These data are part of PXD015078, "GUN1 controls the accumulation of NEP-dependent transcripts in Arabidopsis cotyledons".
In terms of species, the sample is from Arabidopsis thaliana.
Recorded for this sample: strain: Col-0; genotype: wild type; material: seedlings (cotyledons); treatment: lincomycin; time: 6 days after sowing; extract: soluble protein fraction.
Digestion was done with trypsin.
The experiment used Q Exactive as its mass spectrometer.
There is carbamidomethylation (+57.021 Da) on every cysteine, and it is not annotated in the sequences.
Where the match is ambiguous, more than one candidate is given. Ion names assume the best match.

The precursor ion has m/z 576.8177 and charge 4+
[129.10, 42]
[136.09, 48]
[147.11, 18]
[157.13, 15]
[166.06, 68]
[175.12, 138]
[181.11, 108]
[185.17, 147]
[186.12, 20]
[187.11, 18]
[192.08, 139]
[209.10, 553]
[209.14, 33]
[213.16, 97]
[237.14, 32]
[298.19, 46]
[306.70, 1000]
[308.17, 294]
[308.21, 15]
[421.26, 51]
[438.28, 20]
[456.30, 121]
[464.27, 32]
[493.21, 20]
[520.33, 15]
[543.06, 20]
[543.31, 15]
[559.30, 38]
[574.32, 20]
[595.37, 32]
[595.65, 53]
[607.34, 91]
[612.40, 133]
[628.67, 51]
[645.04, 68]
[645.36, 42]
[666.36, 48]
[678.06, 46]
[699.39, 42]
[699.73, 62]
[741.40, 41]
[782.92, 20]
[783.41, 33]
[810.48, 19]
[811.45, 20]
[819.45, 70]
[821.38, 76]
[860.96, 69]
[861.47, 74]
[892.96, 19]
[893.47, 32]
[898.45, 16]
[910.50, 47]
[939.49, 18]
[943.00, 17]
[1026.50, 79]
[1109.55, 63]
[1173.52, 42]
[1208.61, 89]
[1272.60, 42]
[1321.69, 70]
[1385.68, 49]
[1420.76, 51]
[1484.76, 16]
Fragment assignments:
- y1, 175.12
- y5, 612.40
- y5^2, 306.70
- y8^2, 464.27
- y15^2, 819.45
- y16^2, 892.96
- y16^3, 595.65
- y17^3, 628.67
- y18^3, 666.36
- y19^3, 699.39
- b2, 209.10
- b3, 308.17
- b4, 421.26
- b5, 520.33
- y5-17, 595.37
- y5-17^2, 298.19
- a2, 181.11
- VI-28 internal, 185.17
- HV-28 internal, 209.14
- VI internal, 213.16
- HV internal, 237.14
- PALR internal, 438.28
- y19^3 iso1, 699.73
- y16^2 iso1, 893.47
Match: AHVIVM(ox)GATNRPNSIDPALRR
Confidence: 90%
Elemental formula: C97H166N34O29S
Precursor error: +5.9 ppm
Intensity explained: 63%
Cleavages seen: 8 of 20
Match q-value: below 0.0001
Measured neutral mass: 2303.242 Da
Residues the ladder does not order: A1-H2, G7-N13, S14-D16, P17-R20